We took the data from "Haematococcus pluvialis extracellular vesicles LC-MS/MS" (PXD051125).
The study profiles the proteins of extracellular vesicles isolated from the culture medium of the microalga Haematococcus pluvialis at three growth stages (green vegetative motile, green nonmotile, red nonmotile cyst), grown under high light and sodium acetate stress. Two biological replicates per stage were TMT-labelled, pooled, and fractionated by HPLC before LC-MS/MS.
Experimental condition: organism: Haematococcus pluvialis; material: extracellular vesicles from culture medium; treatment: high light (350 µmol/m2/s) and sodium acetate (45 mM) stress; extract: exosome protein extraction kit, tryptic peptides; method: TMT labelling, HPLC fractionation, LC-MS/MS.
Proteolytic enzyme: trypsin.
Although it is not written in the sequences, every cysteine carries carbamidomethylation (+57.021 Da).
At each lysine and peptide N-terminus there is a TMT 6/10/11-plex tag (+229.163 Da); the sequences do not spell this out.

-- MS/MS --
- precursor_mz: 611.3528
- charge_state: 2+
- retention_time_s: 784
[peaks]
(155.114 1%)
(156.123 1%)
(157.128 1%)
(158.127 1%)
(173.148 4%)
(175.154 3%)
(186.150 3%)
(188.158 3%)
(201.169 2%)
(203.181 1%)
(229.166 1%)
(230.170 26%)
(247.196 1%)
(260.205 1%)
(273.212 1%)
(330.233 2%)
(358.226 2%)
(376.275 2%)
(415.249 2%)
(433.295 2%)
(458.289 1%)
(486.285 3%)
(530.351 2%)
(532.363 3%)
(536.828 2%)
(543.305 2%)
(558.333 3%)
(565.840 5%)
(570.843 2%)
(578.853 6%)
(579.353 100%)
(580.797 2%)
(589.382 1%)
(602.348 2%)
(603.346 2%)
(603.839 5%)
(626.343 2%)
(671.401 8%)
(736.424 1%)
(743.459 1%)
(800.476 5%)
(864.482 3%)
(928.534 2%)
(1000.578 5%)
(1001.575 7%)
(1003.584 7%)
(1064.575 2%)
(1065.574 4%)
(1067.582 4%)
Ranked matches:
* QGAGM[Oxidation]VGK (prob. 0.90)
Elemental formula: C46[13C]8H94N12[15N]2O15S; Explained intensity: 63%; Cleavages seen: 7 of 7; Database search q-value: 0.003; Cleavage: one end was not made by the enzyme
Fragment ions: y1 376.275, y2 433.295, y3 532.363, y5 736.424, y7 864.482, b1 358.226, b2 415.249, b3 486.285, b4 543.305, y6-CH4SO 743.459, y7-CH4SO 800.476, b5-CH4SO 626.343, a1 330.233, a3 458.289, precursor-CH4SO++ 579.353, precursor-H2O++ 602.348, intact tag 230.170